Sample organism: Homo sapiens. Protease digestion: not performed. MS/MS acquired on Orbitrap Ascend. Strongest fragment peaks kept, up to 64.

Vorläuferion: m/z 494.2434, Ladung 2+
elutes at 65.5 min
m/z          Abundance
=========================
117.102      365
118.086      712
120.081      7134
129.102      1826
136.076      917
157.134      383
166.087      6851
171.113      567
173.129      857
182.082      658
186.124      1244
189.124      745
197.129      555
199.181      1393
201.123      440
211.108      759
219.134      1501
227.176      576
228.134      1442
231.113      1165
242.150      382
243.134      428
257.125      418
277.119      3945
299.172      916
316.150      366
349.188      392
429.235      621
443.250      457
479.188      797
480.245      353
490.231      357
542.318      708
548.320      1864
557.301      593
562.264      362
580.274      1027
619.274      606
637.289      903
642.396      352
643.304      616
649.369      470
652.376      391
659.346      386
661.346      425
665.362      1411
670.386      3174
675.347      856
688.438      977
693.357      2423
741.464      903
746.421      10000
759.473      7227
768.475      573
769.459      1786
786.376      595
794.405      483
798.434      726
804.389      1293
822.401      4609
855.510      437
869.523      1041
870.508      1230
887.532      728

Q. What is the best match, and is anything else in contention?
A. {"GKYGSSLEF": "99%"}

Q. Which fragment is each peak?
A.
166.087  y1
186.124  b2
349.188  b3
580.274  b6
693.357  b7
822.401  b8
277.119  y2-H2O
562.264  b6-H2O
675.347  b7-H2O
804.389  b8-H2O
665.362  a7
794.405  a8
120.081  imm(F)
136.076  imm(Y)

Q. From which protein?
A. Caspase-6 (CASP6, P55212), residues 237 to 245.